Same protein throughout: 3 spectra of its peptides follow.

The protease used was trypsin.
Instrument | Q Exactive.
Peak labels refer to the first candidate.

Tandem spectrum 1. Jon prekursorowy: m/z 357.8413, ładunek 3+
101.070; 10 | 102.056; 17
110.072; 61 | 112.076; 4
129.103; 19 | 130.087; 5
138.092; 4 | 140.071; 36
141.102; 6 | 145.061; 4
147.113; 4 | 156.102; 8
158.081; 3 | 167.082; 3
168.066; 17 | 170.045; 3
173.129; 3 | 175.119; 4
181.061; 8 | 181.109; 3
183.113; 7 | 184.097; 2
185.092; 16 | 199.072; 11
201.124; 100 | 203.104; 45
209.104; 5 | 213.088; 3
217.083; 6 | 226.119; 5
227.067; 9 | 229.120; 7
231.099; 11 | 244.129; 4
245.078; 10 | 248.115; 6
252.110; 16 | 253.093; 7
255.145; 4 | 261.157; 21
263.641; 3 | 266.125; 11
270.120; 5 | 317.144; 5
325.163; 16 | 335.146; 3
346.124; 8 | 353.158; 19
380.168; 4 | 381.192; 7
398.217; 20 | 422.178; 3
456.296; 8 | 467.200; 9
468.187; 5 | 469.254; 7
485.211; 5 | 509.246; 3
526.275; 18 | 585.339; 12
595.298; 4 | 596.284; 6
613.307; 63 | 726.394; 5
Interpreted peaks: y1 +K 147.113, y2 +N 261.157, y3 +H 398.217, y4 +A 469.254, y5 +G 526.275, y5++ 263.641, y6 +S 613.307, y7 +L 726.394, b2 +TE 231.099, b3 +D 346.124, y1-H2O 129.103, y1-NH3 130.087, y2-NH3 244.129, y3-NH3 381.192, y5-NH3 509.246, y6-H2O 595.298, y6-NH3 596.284, b2-H2O 213.088, a2 203.104, int(GAH) 266.125, int(SGAH) 353.158, int(GAHN) 380.168, immonium E 102.056, immonium H 110.072
Rank 1: TEDLSGAHNK
Confidence in the match: 99%

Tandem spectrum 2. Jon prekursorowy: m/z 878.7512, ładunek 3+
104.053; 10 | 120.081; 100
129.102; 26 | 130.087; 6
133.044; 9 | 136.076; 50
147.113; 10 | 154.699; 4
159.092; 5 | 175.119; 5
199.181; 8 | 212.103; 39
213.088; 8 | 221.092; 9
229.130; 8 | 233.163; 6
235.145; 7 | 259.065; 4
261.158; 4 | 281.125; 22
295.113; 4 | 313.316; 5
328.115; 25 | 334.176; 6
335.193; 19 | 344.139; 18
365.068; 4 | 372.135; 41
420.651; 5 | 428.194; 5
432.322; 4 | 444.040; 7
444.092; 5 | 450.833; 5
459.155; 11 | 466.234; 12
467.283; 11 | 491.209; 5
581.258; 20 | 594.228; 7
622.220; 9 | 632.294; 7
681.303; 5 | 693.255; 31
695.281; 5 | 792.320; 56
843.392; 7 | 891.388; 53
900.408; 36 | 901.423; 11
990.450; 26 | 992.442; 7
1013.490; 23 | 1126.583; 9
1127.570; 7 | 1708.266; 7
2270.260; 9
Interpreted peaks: y1 +K 147.113, y3 +TS 335.193, y4 +M 466.234, y5 +D 581.258, y7 +YV 843.392, y8 +G 900.408, y9 +L 1013.490, y10 +L 1126.583, b7 792.320, b8 +V 891.388, b9 +V 990.450, y1-H2O 129.102, y1-NH3 130.087, y3-H2O++ 159.092, int(PN) 212.103, int(PD) 213.088, int(GY) 221.092, int(FL-CO) 233.163, int(FL) 261.158, int(PDD) 328.115, int(YAV) 334.176, int(PNC(+57.02)) 372.135, int(PDDM) 459.155, int(PDDMYA) 693.255, immonium M 104.053, immonium F 120.081, immonium C(cam) 133.044, immonium Y 136.076
Rank 1: VPDDMYAVVPNC(+57.02)FLLGYVDMTSK
Confidence in the match: 99%

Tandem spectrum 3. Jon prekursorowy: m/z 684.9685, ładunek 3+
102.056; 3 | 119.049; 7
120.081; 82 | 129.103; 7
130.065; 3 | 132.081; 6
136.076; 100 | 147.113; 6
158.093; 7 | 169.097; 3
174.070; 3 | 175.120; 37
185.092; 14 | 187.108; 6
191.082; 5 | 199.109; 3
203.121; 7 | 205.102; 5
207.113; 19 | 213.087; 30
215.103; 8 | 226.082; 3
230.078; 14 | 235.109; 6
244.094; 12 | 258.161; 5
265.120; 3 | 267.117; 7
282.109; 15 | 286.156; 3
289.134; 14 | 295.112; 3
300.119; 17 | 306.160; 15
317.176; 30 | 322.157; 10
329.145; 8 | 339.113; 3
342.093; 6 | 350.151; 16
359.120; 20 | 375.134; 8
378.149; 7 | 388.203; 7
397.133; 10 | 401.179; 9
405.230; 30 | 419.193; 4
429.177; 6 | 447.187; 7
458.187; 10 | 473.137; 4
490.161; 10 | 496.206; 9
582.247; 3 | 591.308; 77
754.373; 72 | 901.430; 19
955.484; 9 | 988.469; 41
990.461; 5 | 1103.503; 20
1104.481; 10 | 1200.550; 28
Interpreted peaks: y1 +R 175.120, y2 +M 306.160, y3 +V 405.230, y3++ 203.121, y4 +W 591.308, y5 +Y 754.373, y6 +F 901.430, y7 +S 988.469, y8 +D 1103.503, y9 +P 1200.550, b2 +VD 215.103, b3 +N 329.145, b4 +E 458.187, y1-NH3 158.093, y2-NH3 289.134, y3-NH3 388.203, a2 187.108, int(PD-CO) 185.092, int(TP) 199.109, int(SF-CO) 207.113, int(PD) 213.087, int(NE-H2O) 226.082, int(DN) 230.078, int(SF) 235.109, int(NE) 244.094, int(WV-CO) 258.161, int(YT) 265.120, int(MY-CO) 267.117, int(PDS-H2O) 282.109, int(WV) 286.156, int(MY) 295.112, int(PDS) 300.119, int(YW-CO) 322.157, int(YW) 350.151, int(DNE) 359.120, int(NEM) 375.134, int(PDSF) 447.187, int(DNEM) 490.161, immonium E 102.056, immonium F 120.081, immonium Y 136.076
Rank 1: VDNEMYTPDSFYWVMR
Confidence in the match: 99%

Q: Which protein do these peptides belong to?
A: Dipeptidase (HMPREF9195_00559, A0AA87NTU3, Treponema medium).

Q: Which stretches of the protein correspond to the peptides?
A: TEDLSGAHNK (45-54), VPDDMYAVVPNCFLLGYVDMTSK (197-219), VDNEMYTPDSFYWVMR (376-391).

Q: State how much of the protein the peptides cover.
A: They cover 49 of 492 residues (10%).